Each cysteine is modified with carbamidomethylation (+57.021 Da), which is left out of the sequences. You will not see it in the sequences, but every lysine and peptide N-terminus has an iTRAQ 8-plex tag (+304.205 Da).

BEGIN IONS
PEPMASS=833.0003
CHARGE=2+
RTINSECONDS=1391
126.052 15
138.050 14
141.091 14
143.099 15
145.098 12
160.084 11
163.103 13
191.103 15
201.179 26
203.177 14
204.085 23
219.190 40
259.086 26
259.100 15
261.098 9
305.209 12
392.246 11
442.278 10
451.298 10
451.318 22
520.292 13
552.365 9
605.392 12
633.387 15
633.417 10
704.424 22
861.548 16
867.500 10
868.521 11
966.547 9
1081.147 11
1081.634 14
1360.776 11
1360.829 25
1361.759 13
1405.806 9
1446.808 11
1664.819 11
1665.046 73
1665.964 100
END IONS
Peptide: SQIAYVTFK (good)
PTMs: only the fixed ones; Monoisotopic mass: 1663.9759 Da; Precursor error: +6.1 ppm; Intensity explained: 13%; From protein: RRM domain-containing protein (Ahy_Scaffold1g107411, A0A444WVS5); Measured neutral mass: 1663.986 Da
Ion assignments: y1+ (451.318), b4+ (704.424), b3+ (633.387), a3+ (605.392), b1+ (392.246), b6+ (966.547)

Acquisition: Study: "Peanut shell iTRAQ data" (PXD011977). The sample was obtained from Arachis hypogaea. Sample conditions: run type: fraction series; material: shell; extract: high-pH reversed-phase peptide fraction; itraq channels: mixed treatment conditions. For digestion, trypsin was used. Data acquired on TripleTOF 5600.